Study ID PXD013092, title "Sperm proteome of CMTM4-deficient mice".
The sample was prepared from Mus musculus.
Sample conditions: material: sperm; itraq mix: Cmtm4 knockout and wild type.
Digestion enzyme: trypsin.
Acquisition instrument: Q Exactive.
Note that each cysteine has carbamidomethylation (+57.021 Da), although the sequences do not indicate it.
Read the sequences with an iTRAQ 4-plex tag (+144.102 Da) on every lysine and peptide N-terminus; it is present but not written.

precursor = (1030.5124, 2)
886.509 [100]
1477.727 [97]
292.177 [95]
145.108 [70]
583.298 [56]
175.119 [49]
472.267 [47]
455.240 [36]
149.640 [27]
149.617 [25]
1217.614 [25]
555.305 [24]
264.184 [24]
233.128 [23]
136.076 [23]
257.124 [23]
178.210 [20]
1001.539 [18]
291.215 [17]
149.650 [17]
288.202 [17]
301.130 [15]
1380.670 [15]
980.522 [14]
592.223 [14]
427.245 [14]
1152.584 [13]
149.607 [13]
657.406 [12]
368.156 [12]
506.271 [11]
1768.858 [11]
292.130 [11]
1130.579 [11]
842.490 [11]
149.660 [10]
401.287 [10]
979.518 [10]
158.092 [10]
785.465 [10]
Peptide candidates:
1) FYQPYSEDTQQQIIR - confident, 99%
Backbone bonds with an ion: 13 of 14
Neutral mass: 2059.010 Da
Stretches of unproven order: none
Fragment assignments: 175.119: y1, 288.202: y2, 401.287: y3, 657.406: y5, 785.465: y6, 886.509: y7, 1001.539: y8, 1130.579: y9, 1217.614: y10, 1380.670: y11, 1477.727: y12, 1768.858: y14, 292.177: b1, 455.240: b2, 583.298: b3, 158.092: y1-NH3, 264.184: a1, 427.245: a2, 555.305: a3, 257.124: internal QQ, 292.130: internal YQ, 592.223: internal PYSED, 136.076: immonium Y, 145.108: intact tag